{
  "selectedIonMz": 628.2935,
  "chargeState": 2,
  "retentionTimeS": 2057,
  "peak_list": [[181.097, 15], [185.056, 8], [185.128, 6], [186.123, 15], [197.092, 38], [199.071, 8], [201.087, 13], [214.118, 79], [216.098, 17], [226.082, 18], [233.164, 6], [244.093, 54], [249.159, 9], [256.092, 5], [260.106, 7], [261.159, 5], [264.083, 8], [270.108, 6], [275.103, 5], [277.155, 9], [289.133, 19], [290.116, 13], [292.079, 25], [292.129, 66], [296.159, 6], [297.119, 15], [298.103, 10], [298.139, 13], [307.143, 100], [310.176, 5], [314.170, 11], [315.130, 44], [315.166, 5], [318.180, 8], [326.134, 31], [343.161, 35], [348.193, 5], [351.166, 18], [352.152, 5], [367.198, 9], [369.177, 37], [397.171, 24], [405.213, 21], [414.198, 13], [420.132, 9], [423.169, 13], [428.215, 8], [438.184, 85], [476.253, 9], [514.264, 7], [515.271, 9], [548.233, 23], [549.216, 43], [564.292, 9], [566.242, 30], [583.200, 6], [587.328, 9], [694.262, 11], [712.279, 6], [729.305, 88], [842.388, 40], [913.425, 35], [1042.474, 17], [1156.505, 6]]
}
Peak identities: 307.143: y2 +C(cam)K, 438.184: y3 +M, 566.242: y4 +Q, 729.305: y5 +Y, 842.388: y6 +I, 913.425: y7 +A, 1042.474: y8 +E, 1156.505: y9 +N, 214.118: b2 +VN, 343.161: b3 +E, 414.198: b4 +A, 289.133: y2-H2O, 290.116: y2-NH3, 548.233: y4-H2O, 549.216: y4-NH3, 712.279: y5-NH3, 197.092: b2-NH3, 326.134: b3-NH3, 397.171: b4-NH3, 186.123: a2, 315.166: a3, 185.128: internal AI, 201.087: internal EA, 216.098: internal NE-CO, 226.082: internal NE-H2O, 244.093: internal NE, 249.159: internal IY-CO, 260.106: internal QM, 264.083: internal MC(cam)-CO, 277.155: internal IY, 292.079: internal MC(cam), 292.129: internal YQ, 296.159: internal EAI-H2O, 297.119: internal NEA-H2O, 314.170: internal EAI, 315.130: internal NEA, 348.193: internal AIY, 405.213: internal IYQ, 423.169: internal YQM, 428.215: internal NEAI, 476.253: internal AIYQ, 583.200: internal YQMC(cam)
Possible identities:
* VNEAIYQMC(cam)K: 99%
Mods: carbamidomethylation on C9 | Theoretical neutral mass: 1254.5737 Da | Explained intensity: 84% | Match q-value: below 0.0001 | Protein match: 40S ribosomal protein S5 (LMXM_11_0960, E9ANP0) | Position in protein: 133-142 | Taxon: Leishmania mexicana | Residues the ladder does not order: C9-K10

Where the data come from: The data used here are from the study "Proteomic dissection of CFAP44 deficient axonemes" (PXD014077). Organism(s): Leishmania mexicana MHOM/GT/2001/U1103. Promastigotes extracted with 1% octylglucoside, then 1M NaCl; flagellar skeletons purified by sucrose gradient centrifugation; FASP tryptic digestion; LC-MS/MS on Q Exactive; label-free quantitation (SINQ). The sample: strain: MHOM/GT/2001/U1103 Cas9 T7; material: flagellar skeletons (axonemes) of promastigotes; genotype: parental (Cas9 T7); extract: detergent- and salt-insoluble flagellar skeleton fraction. Digested with trypsin. Measured on Q Exactive (HCD).